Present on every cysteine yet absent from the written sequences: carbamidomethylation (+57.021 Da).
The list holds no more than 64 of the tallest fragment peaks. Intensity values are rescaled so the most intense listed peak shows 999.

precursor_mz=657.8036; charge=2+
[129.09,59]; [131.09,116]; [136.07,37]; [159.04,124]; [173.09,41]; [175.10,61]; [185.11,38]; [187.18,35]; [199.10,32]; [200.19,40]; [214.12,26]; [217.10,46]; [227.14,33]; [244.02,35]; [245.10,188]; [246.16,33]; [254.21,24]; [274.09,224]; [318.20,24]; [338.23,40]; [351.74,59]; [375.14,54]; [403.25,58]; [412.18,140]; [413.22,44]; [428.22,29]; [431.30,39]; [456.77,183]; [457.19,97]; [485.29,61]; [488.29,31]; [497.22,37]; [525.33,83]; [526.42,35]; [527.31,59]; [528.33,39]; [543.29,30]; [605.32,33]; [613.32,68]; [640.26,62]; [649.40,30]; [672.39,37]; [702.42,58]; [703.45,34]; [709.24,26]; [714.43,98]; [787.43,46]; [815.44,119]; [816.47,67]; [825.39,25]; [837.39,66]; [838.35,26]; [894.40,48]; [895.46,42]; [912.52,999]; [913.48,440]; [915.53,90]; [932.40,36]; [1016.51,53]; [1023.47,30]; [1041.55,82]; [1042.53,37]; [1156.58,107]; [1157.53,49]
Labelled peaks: 175.10 is y1, 338.23 is y2, 485.29 is y3, 613.32 is y4, 714.43 is y5, 815.44 is y6, 912.52 is y7, 456.77 is y7++, 1041.55 is y8, 1156.58 is y9, 159.04 is b2, 274.09 is b3, 403.25 is b4, 702.42 is b7, 894.40 is y7-H2O, 1023.47 is y8-H2O, 131.09 is a2, 375.14 is a4, 136.07 is Y immonium, 703.45 is b7 isotope, 816.47 is y6 isotope, 913.48 is y7 isotope, 1042.53 is y8 isotope, 1157.53 is y9 isotope
Sequence: SADEPTTQFYR, secure, 99%
Mods: none; Molecular formula: C57H83N15O21; Share of listed intensity explained: 62%; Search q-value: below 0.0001; Protein: Transcription termination factor Tfs (Nmar_1756, A9A2X5); Taxon: Nitrosopumilus maritimus; Observed mass: 1313.593 Da; Residues whose order the peaks leave open: S1-A2

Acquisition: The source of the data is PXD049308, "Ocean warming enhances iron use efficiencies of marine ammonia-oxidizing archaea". Source species: Nitrosopumilus maritimus SCM1. Recorded for this sample: strain: SCM1; material: whole cells; medium: trace metal clean medium with 1 mM ammonia. Proteins were digested with trypsin. Measurements were performed with Orbitrap Fusion as the instrument. Fragments were measured at unit resolution, so match them within 0.5 m/z.